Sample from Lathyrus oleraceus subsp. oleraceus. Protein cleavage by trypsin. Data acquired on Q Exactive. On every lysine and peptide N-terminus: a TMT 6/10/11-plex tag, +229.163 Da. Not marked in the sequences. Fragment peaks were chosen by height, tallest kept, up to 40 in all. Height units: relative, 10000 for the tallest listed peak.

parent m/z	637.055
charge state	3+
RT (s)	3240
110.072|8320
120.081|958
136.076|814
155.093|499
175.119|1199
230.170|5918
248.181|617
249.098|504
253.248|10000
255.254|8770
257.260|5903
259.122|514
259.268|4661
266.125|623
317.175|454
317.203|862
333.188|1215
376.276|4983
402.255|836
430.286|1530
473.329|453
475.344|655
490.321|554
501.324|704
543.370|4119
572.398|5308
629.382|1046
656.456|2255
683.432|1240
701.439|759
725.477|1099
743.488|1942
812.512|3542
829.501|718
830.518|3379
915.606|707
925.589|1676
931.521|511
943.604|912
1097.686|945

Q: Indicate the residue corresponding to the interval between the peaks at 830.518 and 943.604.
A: It works out to 113.086, which fits leucine or isoleucine (L/I) (residue mass 113.084).

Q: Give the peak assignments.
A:
y1 +K	376.276
y2 +V	475.344
y3 +P	572.398
y4 +E	701.439
y5 +Q	829.501
b1 +S	317.203
b2 +L	430.286
b3 +L	543.370
b4 +L	656.456
b5 +S	743.488
b6 +S	830.518
b7 +L	943.604
y4-H2O	683.432
b5-H2O	725.477
b6-H2O	812.512
b7-H2O	925.589
a7	915.606
internal HQ	266.125
imm(H)	110.072
intact tag	230.170

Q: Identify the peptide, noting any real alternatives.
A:
1) SLLLSSLHQEPVK - 0.99

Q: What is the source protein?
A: TOG domain-containing protein (KIW84_032975, A0A9D4XZF7, Pisum sativum), residues 105 to 117.

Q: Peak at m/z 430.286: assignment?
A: For m/z 430.286, the assignment is b2: the first 2 residues (SL), charge 1+.